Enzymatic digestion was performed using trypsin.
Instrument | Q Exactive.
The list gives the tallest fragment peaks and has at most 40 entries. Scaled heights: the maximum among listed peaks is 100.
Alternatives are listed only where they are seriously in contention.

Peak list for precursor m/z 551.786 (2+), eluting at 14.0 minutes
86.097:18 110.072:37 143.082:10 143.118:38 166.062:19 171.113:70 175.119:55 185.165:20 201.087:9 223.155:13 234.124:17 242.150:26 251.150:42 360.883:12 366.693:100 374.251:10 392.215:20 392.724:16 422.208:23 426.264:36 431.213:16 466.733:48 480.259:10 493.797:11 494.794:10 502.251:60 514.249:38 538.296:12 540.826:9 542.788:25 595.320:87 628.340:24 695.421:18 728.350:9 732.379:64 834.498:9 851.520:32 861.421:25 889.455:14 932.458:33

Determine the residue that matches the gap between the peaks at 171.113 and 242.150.
Here the gap is 71.037, a match for alanine (A) with its residue mass of 71.037.

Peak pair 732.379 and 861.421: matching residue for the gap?
Observed 129.042, residue mass 129.043, matched to glutamate (E).

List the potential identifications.
VAAEHGYTVR
Match confidence: very high

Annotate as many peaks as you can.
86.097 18 n/a
110.072 37 imm H
143.082 10 internal-AA
143.118 38 a2
166.062 19 n/a
171.113 70 b2
175.119 55 y1
185.165 20 n/a
201.087 9 internal-AE
223.155 13 n/a
234.124 17 n/a
242.150 26 b3
251.150 42 n/a
360.883 12 n/a
366.693 100 y6(2+)
374.251 10 n/a
392.215 20 n/a
392.724 16 n/a
422.208 23 y7-H2O(2+)
426.264 36 n/a
431.213 16 y7(2+)
466.733 48 y8(2+)
480.259 10 n/a
493.797 11 n/a
494.794 10 n/a
502.251 60 y9(2+)
514.249 38 n/a
538.296 12 y4
540.826 9 n/a
542.788 25 n/a
595.320 87 y5
628.340 24 n/a
695.421 18 n/a
728.350 9 n/a
732.379 64 y6
834.498 9 n/a
851.520 32 n/a
861.421 25 y7
889.455 14 n/a
932.458 33 y8

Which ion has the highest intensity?
m/z 366.693 is due to y6(2+), that is, the last 6 residues (HGYTVR), charge 2+.

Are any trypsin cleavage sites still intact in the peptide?
No site was missed.

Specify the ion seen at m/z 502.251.
At m/z 502.251: y9(2+), corresponding to the last 9 residues (AAEHGYTVR), charge 2+.

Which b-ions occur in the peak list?
b2 and b3.